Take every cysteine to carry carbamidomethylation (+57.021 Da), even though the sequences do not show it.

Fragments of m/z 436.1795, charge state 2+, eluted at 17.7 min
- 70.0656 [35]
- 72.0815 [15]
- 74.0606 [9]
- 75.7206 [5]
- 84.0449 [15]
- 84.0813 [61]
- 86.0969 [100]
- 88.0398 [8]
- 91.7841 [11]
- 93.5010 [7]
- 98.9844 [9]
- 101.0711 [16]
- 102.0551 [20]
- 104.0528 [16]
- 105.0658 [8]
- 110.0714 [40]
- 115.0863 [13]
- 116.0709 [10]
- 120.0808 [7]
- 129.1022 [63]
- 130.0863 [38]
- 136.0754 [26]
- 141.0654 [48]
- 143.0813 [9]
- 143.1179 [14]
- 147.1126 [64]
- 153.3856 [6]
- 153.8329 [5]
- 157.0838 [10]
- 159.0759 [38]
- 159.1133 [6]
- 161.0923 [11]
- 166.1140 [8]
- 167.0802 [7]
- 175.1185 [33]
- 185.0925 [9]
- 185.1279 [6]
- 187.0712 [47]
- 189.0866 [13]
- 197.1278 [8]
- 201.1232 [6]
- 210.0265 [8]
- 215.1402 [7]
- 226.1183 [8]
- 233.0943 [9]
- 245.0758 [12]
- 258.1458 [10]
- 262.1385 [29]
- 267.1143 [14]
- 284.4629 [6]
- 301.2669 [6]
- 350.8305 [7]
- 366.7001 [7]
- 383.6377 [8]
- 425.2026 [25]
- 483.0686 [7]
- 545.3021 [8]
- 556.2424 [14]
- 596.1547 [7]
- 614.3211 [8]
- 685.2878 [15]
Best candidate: ADEMYDK (confident, 99%)
Mods: none | Theoretical neutral mass: 870.3429 Da | Mass error: +1.7 ppm | Matched intensity: 44% | Bonds covered: 5 of 6 | Precursor neutral mass: 870.344 Da
Peak labels: 147.1126: y1 | 129.1022: y1-H2O | 84.0813: K-NH3 immonium | 187.0712: b2 | 159.0759: a2 | 130.0863: y1-NH3 | 262.1385: y2 | 136.0754: Y immonium | 425.2026: y3 | 102.0551: E immonium | 104.0528: M immonium | 685.2878: y5 | 84.0449: E-H2O immonium | 556.2424: y4 | 88.0398: D immonium

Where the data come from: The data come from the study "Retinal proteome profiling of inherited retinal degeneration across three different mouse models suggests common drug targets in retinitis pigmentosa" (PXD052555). Taxon: Mus musculus. Experimental condition: material: retina; genotype: wild type; health: healthy; time: postnatal day 38; setting: dark rearing to postnatal day 28, then cyclic light rearing for 9 days; sex: male. Protein digestion was performed with trypsin. Spectra were recorded on Q Exactive using HCD fragmentation.